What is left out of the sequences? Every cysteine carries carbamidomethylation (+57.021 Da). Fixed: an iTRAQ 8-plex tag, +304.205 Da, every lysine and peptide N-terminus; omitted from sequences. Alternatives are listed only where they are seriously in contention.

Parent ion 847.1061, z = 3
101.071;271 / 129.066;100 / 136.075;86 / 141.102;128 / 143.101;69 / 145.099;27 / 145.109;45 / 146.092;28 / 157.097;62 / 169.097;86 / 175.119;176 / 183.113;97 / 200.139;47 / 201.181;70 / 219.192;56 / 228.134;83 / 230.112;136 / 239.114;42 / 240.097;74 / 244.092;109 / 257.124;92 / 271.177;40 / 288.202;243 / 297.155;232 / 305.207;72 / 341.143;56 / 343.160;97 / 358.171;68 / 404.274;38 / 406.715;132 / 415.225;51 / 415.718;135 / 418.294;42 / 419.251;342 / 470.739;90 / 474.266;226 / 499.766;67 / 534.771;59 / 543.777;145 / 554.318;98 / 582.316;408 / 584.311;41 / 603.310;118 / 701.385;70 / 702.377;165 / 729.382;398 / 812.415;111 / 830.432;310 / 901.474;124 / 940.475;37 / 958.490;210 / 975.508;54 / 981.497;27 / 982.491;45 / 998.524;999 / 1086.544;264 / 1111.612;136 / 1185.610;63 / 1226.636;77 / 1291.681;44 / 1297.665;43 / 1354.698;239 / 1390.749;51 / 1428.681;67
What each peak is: y1 +R 175.12; y2 +L 288.20; y4 +GE 474.27; y5 +E 603.31; y6 +V 702.38; y7^2 +Q 415.72; y8 +A 901.47; y9 +P 998.52; y9^2 499.77; y10 +L 1111.61; y11 +D 1226.64; y12 +A 1297.67; y13 +G 1354.70; b1 +N 419.25; b2 +Y 582.32; b3 +F 729.38; b4 +T 830.43; b5 +Q 958.49; b6 +Q 1086.54; b7 +V 1185.61; b10 +GAD 1428.68; y2-17 271.18; y7-18^2 406.72; y9-17 981.50; b4-18 812.42; b5-18 940.48; a2 554.32; a3 701.39; int. GA 129.07; int. PA-28 141.10; int. VG 157.10; int. PA 169.10; int. QV-28 200.14; int. QV 228.13; int. TQ 230.11; int. GAD 244.09; int. QQ 257.12; int. PAQ 297.16; int. VGAD 343.16; int. TQQ 358.17; imm Q 101.07; imm Y 136.08
Putative IDs:
* NYFTQQVGADLPAQVEGELR (0.99)
Precursor mass error: -2.2 ppm; Matched intensity: 84%; Bond coverage: 18 of 19; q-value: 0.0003; Species: Ctenopharyngodon idella; Observed mass: 2538.296 Da; Residues the ladder does not order: G17-E18

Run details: The protease here was trypsin. For these measurements the instrument was Q Exactive.